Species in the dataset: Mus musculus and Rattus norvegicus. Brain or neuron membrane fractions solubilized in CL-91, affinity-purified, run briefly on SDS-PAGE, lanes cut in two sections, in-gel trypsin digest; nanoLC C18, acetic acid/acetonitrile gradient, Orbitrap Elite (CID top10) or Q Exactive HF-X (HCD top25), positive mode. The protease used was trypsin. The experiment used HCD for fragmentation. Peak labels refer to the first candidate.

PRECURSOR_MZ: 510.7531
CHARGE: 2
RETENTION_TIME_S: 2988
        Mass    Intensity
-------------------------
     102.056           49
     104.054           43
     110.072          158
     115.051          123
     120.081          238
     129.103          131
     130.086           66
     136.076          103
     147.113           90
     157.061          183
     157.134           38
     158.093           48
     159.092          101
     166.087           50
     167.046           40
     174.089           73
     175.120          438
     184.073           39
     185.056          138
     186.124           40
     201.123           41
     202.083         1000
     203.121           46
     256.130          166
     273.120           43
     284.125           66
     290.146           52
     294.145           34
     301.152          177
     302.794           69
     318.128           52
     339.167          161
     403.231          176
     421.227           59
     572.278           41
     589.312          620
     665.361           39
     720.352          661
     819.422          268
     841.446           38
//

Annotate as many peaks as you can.
y1 175.120
y2 290.146
y3 403.231
y4 589.312
y5 720.352
y6 819.422
b2 202.083
b3 301.152
y1-17 158.093
y2-17 273.120
b2-18 184.073
b2-17 185.056
b3-17 284.125
a2 174.089
MW internal 318.128
imm(M) 104.054
imm(W) 159.092

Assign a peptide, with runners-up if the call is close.
SNVMWLDR
Reliability: confident
Next best: none in contention

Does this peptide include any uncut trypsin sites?
No site was missed.

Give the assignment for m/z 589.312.
m/z 589.312, ion y4, the last 4 residues (WLDR), charge 1+.

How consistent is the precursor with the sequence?
The mass error is +5.7 ppm, as the calculated m/z is 510.7502.